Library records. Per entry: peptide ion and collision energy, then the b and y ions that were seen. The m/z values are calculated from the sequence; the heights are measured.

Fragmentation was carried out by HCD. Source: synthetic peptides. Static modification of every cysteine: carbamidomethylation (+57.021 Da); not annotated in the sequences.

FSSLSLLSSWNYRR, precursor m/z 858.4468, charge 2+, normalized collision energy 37
175.119 = 100 (y1), 235.108 = 36 (b2)
322.140 = 21 (b3), 484.738 = 21 (y7++)
522.256 = 7 (b5), 541.281 = 21 (y8++)
635.340 = 7 (b6), 641.339 = 21 (y10++)
697.881 = 14 (y11++), 741.397 = 29 (y12++)
784.913 = 29 (y13++), 968.470 = 43 (y7)
1081.554 = 21 (y8), 1281.670 = 21 (y10)

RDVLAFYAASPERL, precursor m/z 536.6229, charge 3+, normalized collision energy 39
132.102 = 14 (y1), 257.653 = 16 (y4++)
272.135 = 6 (b2), 278.166 = 2 (b5++)
288.203 = 14 (y2), 301.169 = 3 (y5++)
351.700 = 2 (b6++), 371.204 = 7 (b3)
372.206 = 2 (y7++), 417.246 = 10 (y3)
484.288 = 16 (b4), 514.298 = 46 (y4)
555.325 = 75 (b5), 601.330 = 41 (y5)
672.367 = 55 (y6), 702.393 = 100 (b6)
726.380 = 5 (y13++), 743.405 = 39 (y7)
865.457 = 26 (b7), 906.468 = 8 (y8)
936.494 = 9 (b8), 1007.531 = 1 (b9)

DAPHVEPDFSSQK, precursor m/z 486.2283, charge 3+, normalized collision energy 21
147.113 = 2 (y1), 187.071 = 27 (b2)
225.121 = 2 (y4++), 275.171 = 1 (y2)
298.656 = 14 (y5++), 325.151 = 10 (b6++)
362.203 = 10 (y3), 373.677 = 2 (b7++)
404.695 = 47 (y7++), 421.183 = 2 (b4)
431.190 = 7 (b8++), 449.235 = 35 (y4)
504.725 = 5 (b9++), 520.251 = 5 (b5)
548.241 = 2 (b10++), 587.280 = 2 (y10++)
596.304 = 27 (y5), 635.807 = 100 (y11++)
649.294 = 37 (b6), 671.325 = 1 (y12++)
711.331 = 8 (y6), 808.384 = 14 (y7)
861.374 = 19 (b8), 937.426 = 2 (y8)
1008.442 = 2 (b9), 1036.495 = 2 (y9)